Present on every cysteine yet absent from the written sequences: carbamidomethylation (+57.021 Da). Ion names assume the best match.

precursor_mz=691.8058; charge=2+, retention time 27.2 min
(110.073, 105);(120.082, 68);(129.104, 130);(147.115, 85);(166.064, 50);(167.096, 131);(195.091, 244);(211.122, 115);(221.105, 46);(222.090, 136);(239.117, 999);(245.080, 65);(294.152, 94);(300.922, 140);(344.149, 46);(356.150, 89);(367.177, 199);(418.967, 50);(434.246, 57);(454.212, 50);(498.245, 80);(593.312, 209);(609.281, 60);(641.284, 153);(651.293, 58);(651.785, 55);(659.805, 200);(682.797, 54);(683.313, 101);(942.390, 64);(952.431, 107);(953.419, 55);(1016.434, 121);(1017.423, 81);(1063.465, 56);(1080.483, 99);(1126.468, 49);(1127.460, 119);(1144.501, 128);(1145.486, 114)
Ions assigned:
y1: 147.115
y2: 294.152
y4: 498.245
y9: 1016.434
y10: 1144.501
y11^2: 641.284
b2: 239.117
b3: 367.177
b4: 454.212
b9: 942.390
y1-18: 129.104
y4-64: 434.246
y9-64: 952.431
y10-18: 1126.468
y10-17: 1127.460
y11-64^2: 609.281
b2-18: 221.105
a2: 211.122
precursor-64^2: 659.805
precursor-18^2: 682.797
immonium H: 110.073
immonium F: 120.082
Leading candidate: THQSMDNAGFM(ox)K, 0.99
PTMs: oxidation on M11
Elemental formula: C56H87N17O20S2
Theoretical neutral mass: 1381.5755 Da
Matched intensity: 63%
Neutral mass: 1381.597 Da
Order not shown by the fragments: M5-A8

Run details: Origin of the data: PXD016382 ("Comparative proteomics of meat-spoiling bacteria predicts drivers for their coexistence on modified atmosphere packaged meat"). Proteolytic enzyme: trypsin. Which instrument and fragmentation? Q Exactive HF-X and HCD.